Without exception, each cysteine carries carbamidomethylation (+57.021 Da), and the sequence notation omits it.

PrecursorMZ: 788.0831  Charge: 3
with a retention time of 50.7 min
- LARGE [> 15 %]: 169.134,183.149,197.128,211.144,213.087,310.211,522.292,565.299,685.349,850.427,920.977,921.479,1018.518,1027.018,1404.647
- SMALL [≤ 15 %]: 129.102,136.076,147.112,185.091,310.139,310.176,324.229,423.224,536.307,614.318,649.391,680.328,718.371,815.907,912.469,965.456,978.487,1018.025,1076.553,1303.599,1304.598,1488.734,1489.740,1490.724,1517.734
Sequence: LPVPDPILLTNSHDGLDGPTYK [secure, 99%]
Species: Homo sapiens
Precursor neutral mass: 2361.227 Da
Order not fixed by the main ion series: L1-P2, P6-I7, N11-H13, G15-L16, G18-T20
Identified fragments:
129.102: y1-18
136.076: Imm-Y
147.112: y1
169.134: int PV-28
183.149: a2
185.091: int PD-28
197.128: int PV
211.144: b2
213.087: int PD
310.139: int PDP
310.176: y2
310.211: b3
324.229: int PIL
423.224: int PDPI
522.292: b5
536.307: int PDPIL
565.299: y5
649.391: int PDPILL
680.328: y6
815.907: y15^2+
850.427: y8
912.469: y17-17^2+
920.977: y17^2+
921.479: y17^2+ iso1
965.456: y9
978.487: y18^2+
1018.025: b20-18^2+
1018.518: b20-17^2+
1027.018: b20^2+
1076.553: y20^2+
1303.599: y12
1304.598: y12 iso1
1404.647: y13
1517.734: y14

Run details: The material is from Homo sapiens. Fragmentation method: HCD.